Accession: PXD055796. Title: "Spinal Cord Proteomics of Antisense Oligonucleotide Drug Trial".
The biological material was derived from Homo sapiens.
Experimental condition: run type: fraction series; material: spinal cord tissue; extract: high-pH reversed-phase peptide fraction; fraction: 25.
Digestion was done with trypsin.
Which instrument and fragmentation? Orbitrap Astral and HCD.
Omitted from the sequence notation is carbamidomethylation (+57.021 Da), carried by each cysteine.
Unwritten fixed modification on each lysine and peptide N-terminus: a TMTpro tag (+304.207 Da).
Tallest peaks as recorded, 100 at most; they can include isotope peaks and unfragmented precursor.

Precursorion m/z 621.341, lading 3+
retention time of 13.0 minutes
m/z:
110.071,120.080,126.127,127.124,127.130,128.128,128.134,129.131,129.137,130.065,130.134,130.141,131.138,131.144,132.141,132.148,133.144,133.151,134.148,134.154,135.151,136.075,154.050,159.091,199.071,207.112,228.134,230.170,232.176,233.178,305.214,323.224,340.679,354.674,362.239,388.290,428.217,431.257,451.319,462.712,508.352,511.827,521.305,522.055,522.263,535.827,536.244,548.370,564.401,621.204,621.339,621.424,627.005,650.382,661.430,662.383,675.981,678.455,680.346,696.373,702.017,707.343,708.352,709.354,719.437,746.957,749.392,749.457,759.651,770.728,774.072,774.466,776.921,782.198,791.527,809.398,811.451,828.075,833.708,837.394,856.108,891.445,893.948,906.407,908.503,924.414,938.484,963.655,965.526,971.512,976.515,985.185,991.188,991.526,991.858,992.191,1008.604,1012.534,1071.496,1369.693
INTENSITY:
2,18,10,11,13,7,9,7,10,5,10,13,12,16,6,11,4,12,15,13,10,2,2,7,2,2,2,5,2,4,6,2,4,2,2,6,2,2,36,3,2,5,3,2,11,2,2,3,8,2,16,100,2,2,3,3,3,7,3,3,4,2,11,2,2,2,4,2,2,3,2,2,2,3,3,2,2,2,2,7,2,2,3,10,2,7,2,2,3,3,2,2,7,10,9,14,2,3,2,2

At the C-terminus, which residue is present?
It is lysine (K).

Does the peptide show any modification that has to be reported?
The answer is no.

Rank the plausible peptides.
  GCWESFLNLK [near certain, 99%]

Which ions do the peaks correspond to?
451.319 y1; 120.080 immonium F; 131.144 tag reporter; 621.339 parent^3; 134.148 tag reporter; 127.130 tag reporter; 130.141 tag reporter; 134.154 tag reporter; 133.151 tag reporter; 131.138 tag reporter; 132.148 tag reporter; 522.263 b2; 708.352 b3; 127.124 tag reporter; 129.137 tag reporter; 135.151 tag reporter; 906.407 b5-H2O; 130.134 tag reporter; 126.127 tag reporter; 128.134 tag reporter; 564.401 y2; 159.091 immonium W; 837.394 b4; 129.131 tag reporter; 924.414 b5; 678.455 y3; 128.128 tag reporter; 132.141 tag reporter; 305.214 tag ion; 133.144 tag reporter; 791.527 y4; 661.430 y3-NH3; 680.346 a3; 1071.496 b6; 362.239 b1; 228.134 internal-LN; 809.398 a4; 709.354 b3+i; 1008.604 y6-NH3

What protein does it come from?
Ankyrin repeat and IBR domain-containing protein 1 (ANKIB1, Q9P2G1), residues 358 to 367.